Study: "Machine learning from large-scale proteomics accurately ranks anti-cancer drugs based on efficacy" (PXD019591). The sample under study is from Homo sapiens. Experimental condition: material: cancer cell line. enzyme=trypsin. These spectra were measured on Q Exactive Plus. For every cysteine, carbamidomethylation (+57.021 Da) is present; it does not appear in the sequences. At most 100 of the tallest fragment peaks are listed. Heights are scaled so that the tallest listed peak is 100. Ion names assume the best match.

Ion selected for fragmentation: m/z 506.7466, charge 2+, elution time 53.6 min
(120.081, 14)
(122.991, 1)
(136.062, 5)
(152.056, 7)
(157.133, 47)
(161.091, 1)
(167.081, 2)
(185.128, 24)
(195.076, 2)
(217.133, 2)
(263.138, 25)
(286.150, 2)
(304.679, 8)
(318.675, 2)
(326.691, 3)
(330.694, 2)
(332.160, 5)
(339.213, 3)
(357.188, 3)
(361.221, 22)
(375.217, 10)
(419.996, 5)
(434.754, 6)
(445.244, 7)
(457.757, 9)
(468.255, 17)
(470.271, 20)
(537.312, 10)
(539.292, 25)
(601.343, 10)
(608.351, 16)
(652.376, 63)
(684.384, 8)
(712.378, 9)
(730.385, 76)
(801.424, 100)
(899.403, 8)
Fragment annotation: 263.138 = y2 +PF, 899.403 = y7, 185.128 = b2 +LA, 470.271 = b4 +ER, 332.160 = y3-H3PO4, 445.244 = y4-H3PO4, 601.343 = y5-H3PO4, 730.385 = y6-H3PO4, 801.424 = y7-H3PO4, 652.376 = b6-H3PO4, 326.691 = b6-H3PO4++, 375.217 = b7-H3PO4++, 157.133 = a2, 457.757 = prec-H3PO4++, 286.150 = int(ER), 357.188 = int(AER), 120.081 = F immonium
Plausible peptides:
- LAERLS(+79.97)PF - high
Elemental formula: C43H70N11O15P; Monoisotopic mass: 1011.4790 Da; Intensity explained: 73%; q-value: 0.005; Protein: Trinucleotide repeat-containing gene 18 protein (TNRC18, O15417); Observed mass: 1011.479 Da; Termini: one end was not made by the enzyme